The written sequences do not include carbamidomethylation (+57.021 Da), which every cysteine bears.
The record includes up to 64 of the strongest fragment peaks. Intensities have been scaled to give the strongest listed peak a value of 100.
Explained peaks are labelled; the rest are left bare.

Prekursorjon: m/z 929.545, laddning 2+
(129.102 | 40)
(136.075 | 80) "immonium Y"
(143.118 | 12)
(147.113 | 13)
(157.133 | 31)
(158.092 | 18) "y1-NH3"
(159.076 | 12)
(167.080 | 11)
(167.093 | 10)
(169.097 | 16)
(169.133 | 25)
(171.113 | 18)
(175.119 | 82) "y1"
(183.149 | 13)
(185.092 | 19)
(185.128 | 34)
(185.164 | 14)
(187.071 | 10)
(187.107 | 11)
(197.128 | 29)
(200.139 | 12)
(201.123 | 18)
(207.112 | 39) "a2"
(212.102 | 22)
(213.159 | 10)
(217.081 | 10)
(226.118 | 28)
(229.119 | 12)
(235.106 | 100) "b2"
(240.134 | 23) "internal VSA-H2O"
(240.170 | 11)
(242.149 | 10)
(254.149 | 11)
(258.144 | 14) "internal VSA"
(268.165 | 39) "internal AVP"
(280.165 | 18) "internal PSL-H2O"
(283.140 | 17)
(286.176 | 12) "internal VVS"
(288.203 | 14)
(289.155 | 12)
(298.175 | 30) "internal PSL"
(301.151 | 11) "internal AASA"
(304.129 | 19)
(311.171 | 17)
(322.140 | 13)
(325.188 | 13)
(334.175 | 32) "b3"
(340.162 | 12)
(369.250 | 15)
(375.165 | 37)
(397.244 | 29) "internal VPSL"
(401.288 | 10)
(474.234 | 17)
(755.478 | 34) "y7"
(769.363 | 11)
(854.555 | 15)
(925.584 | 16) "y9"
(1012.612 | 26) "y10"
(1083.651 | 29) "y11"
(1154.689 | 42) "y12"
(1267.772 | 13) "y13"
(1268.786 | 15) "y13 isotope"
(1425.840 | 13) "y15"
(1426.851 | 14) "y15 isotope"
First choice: YAVVSAIAASAVPSLVLAR
Match probability: 0.99
Elemental formula: C85H144N22O24
Theoretical neutral mass: 1857.0724 Da
Precursor neutral mass: 1857.075 Da
Residues whose order the peaks leave open: Y1-A2, S5-A6, A11-V12, P13-A18

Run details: Digestion enzyme: trypsin. Peptide fragmentation: HCD.